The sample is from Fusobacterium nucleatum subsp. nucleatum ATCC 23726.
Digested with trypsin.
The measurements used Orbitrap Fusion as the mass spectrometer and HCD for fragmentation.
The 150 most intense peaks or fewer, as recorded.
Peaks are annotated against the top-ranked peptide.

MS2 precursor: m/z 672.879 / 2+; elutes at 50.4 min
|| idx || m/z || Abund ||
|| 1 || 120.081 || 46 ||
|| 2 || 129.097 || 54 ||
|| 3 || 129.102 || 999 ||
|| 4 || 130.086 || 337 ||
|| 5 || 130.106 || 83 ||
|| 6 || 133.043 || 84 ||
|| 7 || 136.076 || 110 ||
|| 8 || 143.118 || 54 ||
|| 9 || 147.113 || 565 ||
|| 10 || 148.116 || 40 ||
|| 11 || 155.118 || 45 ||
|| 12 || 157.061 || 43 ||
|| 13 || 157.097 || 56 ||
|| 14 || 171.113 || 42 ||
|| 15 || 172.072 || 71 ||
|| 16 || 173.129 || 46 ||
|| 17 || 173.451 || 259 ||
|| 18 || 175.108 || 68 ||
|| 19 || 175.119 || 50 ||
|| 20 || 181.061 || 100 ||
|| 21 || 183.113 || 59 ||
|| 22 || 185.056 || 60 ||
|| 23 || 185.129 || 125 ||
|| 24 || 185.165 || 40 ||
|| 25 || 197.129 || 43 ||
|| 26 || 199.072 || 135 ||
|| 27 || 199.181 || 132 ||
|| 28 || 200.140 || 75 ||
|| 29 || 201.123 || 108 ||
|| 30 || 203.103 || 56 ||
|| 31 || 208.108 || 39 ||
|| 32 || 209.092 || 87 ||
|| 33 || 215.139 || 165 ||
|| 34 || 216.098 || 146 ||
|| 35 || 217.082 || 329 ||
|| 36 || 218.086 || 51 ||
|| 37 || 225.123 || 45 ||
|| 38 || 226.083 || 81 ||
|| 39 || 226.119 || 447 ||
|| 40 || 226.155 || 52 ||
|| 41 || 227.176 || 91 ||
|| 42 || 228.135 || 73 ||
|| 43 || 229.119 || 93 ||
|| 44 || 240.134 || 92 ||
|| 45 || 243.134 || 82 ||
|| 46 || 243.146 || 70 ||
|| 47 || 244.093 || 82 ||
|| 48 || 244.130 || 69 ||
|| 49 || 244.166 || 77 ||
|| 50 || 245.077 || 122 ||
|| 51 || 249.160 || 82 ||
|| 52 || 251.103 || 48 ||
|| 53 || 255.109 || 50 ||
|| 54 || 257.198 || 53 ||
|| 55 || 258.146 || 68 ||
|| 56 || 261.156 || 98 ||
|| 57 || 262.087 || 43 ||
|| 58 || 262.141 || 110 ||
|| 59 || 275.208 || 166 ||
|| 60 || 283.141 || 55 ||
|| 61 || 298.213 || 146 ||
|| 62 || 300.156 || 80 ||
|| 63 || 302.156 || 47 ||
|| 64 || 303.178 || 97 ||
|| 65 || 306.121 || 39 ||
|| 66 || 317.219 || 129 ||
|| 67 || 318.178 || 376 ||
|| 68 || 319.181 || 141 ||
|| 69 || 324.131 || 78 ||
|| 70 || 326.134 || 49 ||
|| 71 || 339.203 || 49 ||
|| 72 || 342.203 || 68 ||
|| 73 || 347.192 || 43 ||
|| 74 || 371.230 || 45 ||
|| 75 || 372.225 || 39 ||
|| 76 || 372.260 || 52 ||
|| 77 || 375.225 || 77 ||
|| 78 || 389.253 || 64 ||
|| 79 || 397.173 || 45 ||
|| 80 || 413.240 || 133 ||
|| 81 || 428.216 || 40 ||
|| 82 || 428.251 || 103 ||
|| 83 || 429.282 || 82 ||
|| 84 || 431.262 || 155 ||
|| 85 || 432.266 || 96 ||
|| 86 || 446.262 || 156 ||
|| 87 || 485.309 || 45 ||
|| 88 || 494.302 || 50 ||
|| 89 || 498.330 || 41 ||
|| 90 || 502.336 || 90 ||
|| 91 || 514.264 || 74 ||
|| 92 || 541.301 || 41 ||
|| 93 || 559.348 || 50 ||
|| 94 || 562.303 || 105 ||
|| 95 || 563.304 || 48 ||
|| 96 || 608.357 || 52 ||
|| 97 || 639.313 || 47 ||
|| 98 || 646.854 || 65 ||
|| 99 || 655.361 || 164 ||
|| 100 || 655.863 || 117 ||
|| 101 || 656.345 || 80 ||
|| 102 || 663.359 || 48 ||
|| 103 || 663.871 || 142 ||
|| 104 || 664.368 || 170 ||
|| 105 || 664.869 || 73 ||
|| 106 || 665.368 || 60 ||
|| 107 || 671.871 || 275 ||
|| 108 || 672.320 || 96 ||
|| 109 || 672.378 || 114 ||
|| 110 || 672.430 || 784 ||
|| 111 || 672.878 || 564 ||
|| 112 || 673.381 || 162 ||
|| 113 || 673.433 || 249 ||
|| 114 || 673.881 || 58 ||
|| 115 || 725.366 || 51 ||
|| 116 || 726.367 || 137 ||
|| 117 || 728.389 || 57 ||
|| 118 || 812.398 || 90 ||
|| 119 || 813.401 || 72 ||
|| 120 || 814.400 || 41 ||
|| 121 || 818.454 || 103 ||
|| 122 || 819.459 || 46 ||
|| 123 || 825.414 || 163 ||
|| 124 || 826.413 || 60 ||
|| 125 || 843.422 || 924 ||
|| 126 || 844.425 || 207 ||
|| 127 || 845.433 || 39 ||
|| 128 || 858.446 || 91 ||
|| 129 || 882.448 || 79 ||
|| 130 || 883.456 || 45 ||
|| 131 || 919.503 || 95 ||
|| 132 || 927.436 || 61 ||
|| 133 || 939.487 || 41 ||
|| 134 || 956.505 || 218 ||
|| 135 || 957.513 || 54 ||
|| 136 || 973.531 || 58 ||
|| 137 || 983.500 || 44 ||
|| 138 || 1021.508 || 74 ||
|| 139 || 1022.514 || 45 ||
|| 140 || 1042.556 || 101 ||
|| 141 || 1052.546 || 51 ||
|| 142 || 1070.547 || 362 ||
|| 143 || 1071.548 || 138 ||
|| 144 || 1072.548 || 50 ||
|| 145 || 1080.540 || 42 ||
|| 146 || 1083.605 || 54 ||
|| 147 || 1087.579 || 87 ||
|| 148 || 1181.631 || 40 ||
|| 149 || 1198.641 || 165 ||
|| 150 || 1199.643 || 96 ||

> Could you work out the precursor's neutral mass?
1343.743 Da. Working: subtract the proton mass 1.00728 from the m/z, then multiply by 2.

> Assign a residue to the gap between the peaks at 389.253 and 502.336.
The spacing comes out at 113.083. That corresponds to leucine or isoleucine (L/I), residue mass 113.084.

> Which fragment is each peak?
| m/z | ion |
|---|---|
| 129.102 | y1-H2O+ |
| 130.086 | y1-NH3+ |
| 130.106 | y1-H2O+ isotope |
| 147.113 | y1+ |
| 148.116 | y1+ isotope |
| 215.139 | a2+ |
| 225.123 | b2-H2O+ |
| 243.134 | b2+ |
| 257.198 | y2-H2O+ |
| 275.208 | y2+ |
| 372.225 | y3-NH3+ |
| 389.253 | y3+ |
| 485.309 | y4-NH3+ |
| 494.302 | y8++ |
| 502.336 | y4+ |
| 514.264 | b4+ |
| 608.357 | y10++ |
| 663.871 | p-H2O++ |
| 664.368 | p-NH3++ |
| 664.869 | p-NH3++ isotope |
| 665.368 | p-NH3++ 2nd isotope |
| 672.878 | p++ |
| 673.381 | p++ isotope |
| 673.881 | p++ 2nd isotope |
| 728.389 | b6+ |
| 825.414 | b7-H2O+ |
| 826.413 | b7-H2O+ isotope |
| 843.422 | b7+ |
| 844.425 | b7+ isotope |
| 845.433 | b7+ 2nd isotope |
| 939.487 | b8-NH3+ |
| 956.505 | b8+ |
| 957.513 | b8+ isotope |
| 1042.556 | a9+ |
| 1052.546 | b9-H2O+ |
| 1070.547 | b9+ |
| 1071.548 | b9+ isotope |
| 1072.548 | b9+ 2nd isotope |
| 1198.641 | b10+ |
| 1199.643 | b10+ isotope |

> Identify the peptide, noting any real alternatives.
ELDRLTDLNKK
Posterior probability: 99%
Other candidates: nothing close

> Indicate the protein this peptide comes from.
ATPase, AAA family (spoVK, D5RFJ7), residues 230 to 240.